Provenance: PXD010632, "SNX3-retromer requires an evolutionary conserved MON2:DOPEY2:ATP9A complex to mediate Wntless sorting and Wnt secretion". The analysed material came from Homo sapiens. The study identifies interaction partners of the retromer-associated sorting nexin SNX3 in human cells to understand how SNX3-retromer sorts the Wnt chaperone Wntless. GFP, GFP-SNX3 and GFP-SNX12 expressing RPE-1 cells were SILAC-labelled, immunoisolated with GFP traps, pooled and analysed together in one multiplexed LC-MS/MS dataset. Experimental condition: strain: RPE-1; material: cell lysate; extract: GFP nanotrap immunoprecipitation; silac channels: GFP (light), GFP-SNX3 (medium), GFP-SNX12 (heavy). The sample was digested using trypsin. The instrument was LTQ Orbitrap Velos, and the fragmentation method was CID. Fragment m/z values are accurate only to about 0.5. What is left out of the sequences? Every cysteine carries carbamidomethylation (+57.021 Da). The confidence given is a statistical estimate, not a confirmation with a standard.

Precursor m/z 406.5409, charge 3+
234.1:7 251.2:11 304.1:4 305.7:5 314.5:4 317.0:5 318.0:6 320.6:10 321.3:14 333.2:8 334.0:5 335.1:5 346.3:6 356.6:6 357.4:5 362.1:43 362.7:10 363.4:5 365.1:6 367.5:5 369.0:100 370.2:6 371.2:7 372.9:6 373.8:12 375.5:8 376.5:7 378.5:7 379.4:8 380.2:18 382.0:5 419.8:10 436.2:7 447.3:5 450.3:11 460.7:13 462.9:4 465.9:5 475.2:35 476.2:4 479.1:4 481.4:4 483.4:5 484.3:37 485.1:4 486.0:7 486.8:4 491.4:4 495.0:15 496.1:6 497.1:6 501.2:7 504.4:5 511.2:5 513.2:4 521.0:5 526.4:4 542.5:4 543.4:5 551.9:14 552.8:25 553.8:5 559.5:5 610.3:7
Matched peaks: 321.3 (y2 +K(+8)R(+10)); 450.3 (y3 +E); 610.3 (y4 +C); 362.1 (y5++ +L); 419.8 (y6++ +D); 484.3 (y7++ +E); 552.8 (y8++ +H); 369.0 (y8+++); 251.2 (b2 +LH); 380.2 (b3 +E); 475.2 (y7-H2O++)
Candidate peptides:
#1 LHEDLCEK(+8)R(+10) [firm]
Modified residues: a heavy SILAC label on K8 and a heavy SILAC label on R9
Theoretical neutral mass: 1216.5989 Da
Precursor error: +1.6 ppm
Intensity explained: 49%
Cleavages seen: 7 of 8
Taxon: Homo sapiens
Measured neutral mass: 1216.601 Da